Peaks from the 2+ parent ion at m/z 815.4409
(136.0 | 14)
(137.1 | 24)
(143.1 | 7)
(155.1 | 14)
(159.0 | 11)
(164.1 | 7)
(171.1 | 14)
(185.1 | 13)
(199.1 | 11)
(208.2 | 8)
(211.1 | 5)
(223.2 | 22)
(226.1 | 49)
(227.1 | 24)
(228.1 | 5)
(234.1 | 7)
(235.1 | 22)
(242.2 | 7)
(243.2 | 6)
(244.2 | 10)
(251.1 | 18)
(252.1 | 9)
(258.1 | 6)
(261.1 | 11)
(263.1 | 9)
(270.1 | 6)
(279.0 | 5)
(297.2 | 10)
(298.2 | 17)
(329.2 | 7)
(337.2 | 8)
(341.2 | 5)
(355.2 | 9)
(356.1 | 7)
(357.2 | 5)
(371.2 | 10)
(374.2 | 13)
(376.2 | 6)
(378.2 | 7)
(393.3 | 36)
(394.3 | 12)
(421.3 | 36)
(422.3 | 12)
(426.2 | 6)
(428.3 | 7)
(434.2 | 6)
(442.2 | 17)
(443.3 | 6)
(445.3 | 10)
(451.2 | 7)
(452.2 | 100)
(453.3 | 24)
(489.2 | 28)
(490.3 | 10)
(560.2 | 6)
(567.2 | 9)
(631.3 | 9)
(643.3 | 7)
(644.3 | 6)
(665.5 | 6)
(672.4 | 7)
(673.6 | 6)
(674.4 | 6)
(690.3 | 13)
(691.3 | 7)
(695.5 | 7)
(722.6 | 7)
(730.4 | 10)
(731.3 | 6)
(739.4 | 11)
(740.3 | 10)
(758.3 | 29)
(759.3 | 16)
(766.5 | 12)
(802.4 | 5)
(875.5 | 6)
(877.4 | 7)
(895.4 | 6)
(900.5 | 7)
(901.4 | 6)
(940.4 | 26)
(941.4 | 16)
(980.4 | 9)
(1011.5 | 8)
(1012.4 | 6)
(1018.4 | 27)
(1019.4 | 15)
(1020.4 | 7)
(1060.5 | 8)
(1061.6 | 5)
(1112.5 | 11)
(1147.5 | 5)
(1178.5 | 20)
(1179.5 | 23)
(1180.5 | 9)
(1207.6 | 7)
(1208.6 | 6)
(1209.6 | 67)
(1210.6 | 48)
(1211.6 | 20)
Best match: AVLHPTAPLYDPEAK(+8) 99%
Mass error: +1.2 ppm
Share of listed intensity explained: 47%
Residues whose order the peaks leave open: A1-V2, L3-H4, P8-L9
Interpreted peaks: 452.2 [y4]; 1209.6 [y11]; 226.1 [y2]; 1210.6 [y11 M+1]; 393.3 [a4]; 421.3 [b4]; 940.4 [y8]; 453.3 [y4 M+1]; 137.1 [y1-H2O]; 1178.5 [b11]; 941.4 [y8 M+1]; 136.0 [imm. Y]; 155.1 [y1]; 171.1 [b2]; 690.3 [b7]; 422.3 [b4 M+1]; 1112.5 [y10]; 730.4 [y6]; 567.2 [y5]; 355.2 [y3]; 208.2 [y2-H2O]; 1011.5 [y9]; 337.2 [y3-H2O]; 672.4 [b7-H2O]; 900.5 [b9]; 143.1 [a2]; 691.3 [b7 M+1]; 731.3 [y6 M+1]; 1012.4 [y9 M+1]; 434.2 [y4-H2O]

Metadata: The sample under study is from Homo sapiens. The instrument in this experiment was Orbitrap Fusion. Fragment tolerance: 0.5 m/z.